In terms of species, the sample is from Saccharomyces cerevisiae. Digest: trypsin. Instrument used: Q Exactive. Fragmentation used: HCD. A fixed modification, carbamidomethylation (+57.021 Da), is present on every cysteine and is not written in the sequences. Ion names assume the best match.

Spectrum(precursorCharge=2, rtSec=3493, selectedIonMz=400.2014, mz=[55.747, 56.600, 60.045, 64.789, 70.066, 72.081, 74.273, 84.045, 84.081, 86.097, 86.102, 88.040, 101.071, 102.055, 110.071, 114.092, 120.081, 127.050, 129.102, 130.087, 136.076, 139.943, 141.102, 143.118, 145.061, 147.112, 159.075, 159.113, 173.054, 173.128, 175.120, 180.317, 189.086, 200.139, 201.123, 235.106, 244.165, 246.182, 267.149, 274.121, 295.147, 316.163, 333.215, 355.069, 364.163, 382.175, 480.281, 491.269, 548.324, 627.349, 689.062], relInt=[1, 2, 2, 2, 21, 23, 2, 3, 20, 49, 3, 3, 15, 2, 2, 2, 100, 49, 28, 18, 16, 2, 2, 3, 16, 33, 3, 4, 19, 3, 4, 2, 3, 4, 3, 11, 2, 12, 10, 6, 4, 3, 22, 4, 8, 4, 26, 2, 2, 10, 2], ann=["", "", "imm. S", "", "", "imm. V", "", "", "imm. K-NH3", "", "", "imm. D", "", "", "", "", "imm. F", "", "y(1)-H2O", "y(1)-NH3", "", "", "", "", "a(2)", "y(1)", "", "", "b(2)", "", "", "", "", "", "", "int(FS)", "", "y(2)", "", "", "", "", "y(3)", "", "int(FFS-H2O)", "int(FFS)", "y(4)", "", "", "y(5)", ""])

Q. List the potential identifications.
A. GDFFSVK - secure, 99%

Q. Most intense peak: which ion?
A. Assignment for m/z 120.081: imm. F, i.e. the immonium ion of phenylalanine.

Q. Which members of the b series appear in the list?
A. b2.

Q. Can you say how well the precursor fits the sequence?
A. By calculation the m/z is 400.2029, which means an error of -3.7 ppm.